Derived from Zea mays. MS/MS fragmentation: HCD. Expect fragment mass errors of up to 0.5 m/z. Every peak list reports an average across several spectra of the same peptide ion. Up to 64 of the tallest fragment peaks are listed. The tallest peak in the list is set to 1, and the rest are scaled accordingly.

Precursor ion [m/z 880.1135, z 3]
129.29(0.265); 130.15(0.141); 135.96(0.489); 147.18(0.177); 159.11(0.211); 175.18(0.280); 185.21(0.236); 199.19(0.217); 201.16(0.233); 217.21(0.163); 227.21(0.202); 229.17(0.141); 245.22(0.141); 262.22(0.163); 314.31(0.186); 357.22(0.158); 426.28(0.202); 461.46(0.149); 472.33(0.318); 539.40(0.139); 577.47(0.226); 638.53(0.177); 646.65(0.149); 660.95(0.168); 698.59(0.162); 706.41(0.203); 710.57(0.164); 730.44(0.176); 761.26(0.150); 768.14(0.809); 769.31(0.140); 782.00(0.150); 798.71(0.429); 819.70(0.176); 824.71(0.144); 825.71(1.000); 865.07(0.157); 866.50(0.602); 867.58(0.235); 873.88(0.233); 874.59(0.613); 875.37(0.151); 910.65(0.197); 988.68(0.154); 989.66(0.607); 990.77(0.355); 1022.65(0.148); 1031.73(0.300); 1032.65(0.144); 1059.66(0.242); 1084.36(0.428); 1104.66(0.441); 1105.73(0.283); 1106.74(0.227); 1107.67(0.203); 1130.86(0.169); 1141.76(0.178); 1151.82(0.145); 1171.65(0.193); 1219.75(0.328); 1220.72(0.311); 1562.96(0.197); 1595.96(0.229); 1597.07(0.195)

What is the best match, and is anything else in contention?
RAEDREFTAPFVDDGLLEVVGFR
Estimated confidence: 0.99
Lower-ranked matches: none found

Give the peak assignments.
175.18 is y1 | 577.47 is y5 | 706.41 is y6 | 819.70 is y7 | 989.66 is y9 | 1104.66 is y10 | 1219.75 is y11 | 1562.96 is y14 | 782.00 is y14(2+) | 1084.36 is y19(2+) | 1141.76 is y20(2+) | 357.22 is b3 | 472.33 is b4 | 660.95 is b11(2+) | 710.57 is b12(2+) | 768.14 is b13(2+) | 825.71 is b14(2+) | 910.65 is b16(2+) | 1031.73 is b18(2+) | 1130.86 is b20(2+) | 1059.66 is b9-17 | 1022.65 is b18-18(2+) | 129.29 is a1 | 874.59 is parent-18(3+) | 990.77 is y9 iso1 | 1105.73 is y10 iso1 | 1220.72 is y11 iso1